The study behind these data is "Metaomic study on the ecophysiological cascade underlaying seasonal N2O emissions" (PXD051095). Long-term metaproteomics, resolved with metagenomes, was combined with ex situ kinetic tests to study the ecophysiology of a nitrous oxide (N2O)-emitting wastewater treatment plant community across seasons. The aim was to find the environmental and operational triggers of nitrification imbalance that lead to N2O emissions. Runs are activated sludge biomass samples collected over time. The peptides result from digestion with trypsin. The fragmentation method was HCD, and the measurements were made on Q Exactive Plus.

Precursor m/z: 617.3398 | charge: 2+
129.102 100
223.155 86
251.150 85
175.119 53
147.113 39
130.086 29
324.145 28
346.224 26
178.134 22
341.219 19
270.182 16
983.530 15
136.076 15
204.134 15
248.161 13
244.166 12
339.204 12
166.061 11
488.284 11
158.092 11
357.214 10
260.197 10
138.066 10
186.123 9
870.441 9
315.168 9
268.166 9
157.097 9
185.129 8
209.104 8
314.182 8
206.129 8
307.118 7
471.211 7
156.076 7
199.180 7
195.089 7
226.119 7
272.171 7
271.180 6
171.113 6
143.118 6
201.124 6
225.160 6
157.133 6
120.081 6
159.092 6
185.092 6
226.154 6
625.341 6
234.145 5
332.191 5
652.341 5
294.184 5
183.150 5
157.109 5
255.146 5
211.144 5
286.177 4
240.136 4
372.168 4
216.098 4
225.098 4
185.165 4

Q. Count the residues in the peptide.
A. The peptide has 12 residues.

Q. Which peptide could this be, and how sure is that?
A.
  HLLGTSHGVQGK - 99%

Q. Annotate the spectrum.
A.
y1-18: 129.10
y1-17: 130.09
y1: 147.11
y2-18: 186.12
y2: 204.13
a2: 223.16
b2: 251.15
y3-18: 314.18
y3-17: 315.17
y3: 332.19
b3-18: 346.22
y5: 488.28
y6: 625.34
y9: 870.44
y10: 983.53